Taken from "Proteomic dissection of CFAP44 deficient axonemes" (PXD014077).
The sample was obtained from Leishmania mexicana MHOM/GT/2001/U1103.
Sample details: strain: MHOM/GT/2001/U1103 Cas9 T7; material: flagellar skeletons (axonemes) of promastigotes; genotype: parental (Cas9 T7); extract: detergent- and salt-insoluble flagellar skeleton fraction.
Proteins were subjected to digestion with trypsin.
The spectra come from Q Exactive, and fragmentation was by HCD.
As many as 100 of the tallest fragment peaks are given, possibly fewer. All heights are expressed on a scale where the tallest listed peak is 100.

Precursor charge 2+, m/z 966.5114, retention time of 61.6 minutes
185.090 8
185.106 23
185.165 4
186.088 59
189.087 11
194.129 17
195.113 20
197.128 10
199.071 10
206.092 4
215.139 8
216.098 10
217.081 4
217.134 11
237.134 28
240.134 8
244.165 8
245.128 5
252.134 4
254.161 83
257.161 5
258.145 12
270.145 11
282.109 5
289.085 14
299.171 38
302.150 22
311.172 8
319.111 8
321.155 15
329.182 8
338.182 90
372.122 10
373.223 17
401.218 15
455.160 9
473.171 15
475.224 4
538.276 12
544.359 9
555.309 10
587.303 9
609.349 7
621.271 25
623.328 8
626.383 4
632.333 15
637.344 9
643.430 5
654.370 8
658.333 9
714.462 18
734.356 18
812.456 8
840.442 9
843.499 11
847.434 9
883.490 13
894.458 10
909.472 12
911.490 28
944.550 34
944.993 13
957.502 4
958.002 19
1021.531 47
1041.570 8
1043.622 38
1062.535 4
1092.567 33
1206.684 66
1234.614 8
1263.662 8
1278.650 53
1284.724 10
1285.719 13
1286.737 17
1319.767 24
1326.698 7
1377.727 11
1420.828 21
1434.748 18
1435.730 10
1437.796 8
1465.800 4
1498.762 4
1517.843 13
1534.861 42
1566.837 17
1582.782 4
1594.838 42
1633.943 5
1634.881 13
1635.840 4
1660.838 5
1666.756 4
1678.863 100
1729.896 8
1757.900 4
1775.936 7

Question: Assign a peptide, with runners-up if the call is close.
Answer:
1. PRPFGVWAPATTLAEYR | almost certain

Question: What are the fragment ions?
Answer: 338.182 y_2 +YR, 1021.531 y_9, 1092.567 y_10 +A, 1278.650 y_11 +W, 1377.727 y_12 +V, 1434.748 y_13 +G, 1678.863 y_15 +PF, 254.161 b_2 +PR, 555.309 b_5 +PFG, 654.370 b_6 +V, 911.490 b_8 +WA, 1465.800 b_14, 1594.838 b_15 +E, 1757.900 b_16 +Y, 321.155 y_2-NH3, 1660.838 y_15-H2O, 909.472 y_16-NH3++, 237.134 b_2-NH3, 538.276 b_5-NH3, 637.344 b_6-NH3, 894.458 b_8-NH3, 1263.662 b_12-H2O, 632.333 b_12-H2O++, 883.490 a_8, 1437.796 a_14, 1566.837 a_15, 1729.896 a_16, 957.502 precursor-H2O++, 958.002 precursor-NH3++, 197.128 internal TL-H2O, 215.139 internal TL, 217.134 internal PF-CO, 240.134 internal APA, 245.128 internal PF, 252.134 internal PAT-H2O, 270.145 internal PAT, 302.150 internal PFG, 401.218 internal PFGV, 658.333 internal PFGVWA